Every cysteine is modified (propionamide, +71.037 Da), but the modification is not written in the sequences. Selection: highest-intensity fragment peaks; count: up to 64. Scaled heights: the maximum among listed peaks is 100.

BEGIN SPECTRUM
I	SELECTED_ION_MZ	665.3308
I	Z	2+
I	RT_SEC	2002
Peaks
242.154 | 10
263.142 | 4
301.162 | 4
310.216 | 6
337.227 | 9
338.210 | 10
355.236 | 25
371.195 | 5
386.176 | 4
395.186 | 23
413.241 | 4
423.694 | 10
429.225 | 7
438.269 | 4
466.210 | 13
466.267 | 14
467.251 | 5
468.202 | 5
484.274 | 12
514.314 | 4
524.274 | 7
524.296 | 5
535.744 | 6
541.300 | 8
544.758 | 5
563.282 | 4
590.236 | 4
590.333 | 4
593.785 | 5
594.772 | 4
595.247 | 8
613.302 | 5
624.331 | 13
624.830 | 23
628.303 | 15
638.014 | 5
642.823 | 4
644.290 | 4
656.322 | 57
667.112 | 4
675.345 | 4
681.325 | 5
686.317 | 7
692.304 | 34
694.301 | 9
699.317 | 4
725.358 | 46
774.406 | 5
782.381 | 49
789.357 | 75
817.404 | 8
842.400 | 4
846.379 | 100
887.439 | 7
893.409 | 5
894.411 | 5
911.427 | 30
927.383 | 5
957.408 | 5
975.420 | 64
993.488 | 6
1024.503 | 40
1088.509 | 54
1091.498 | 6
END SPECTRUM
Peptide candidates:
1. QLLEGPPESM(+15.99)GR (firm)
Modified residues: oxidation on M10; Molecular formula: C55H92N16O20S; Mass error: +5.7 ppm; Share of listed intensity explained: 79%; Bond coverage: 7 of 11; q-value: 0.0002; Source protein: Rab GDP dissociation inhibitor alpha (GDI1, P31150); Organism: Homo sapiens; Peptide ends: one end was not made by the enzyme; Order taken from the database: Q1-L2, S9-R12
Identified fragments: 242.154 b2, 337.227 b3-H2O, 338.210 b3-NH3, 355.236 b3, 386.176 y7-H2O^2, 395.186 y7^2, 413.241 int LLEG, 423.694 y8^2, 466.210 y4, 466.267 b4-H2O, 467.251 b4-NH3, 484.274 b4, 524.274 b5-NH3, 535.744 y10-H2O^2, 541.300 b5, 544.758 y10^2, 595.247 y5, 628.303 y6-CH4SO, 656.322 prec-H2O^2, 692.304 y6, 725.358 y7-CH4SO, 782.381 y8-CH4SO, 789.357 y7, 846.379 y8, 911.427 y9-CH4SO, 957.408 y9-H2O, 975.420 y9, 1024.503 y10-CH4SO, 1088.509 y10

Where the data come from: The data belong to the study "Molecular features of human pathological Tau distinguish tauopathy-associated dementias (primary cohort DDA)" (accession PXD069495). The specimen is from Homo sapiens. Conditions of this sample: material: cerebral cortex; clinical group: Alzheimer disease; extract: sarkosyl-insoluble fraction. Proteins were subjected to digestion with trypsin. Instrument of acquisition: timsTOF Pro.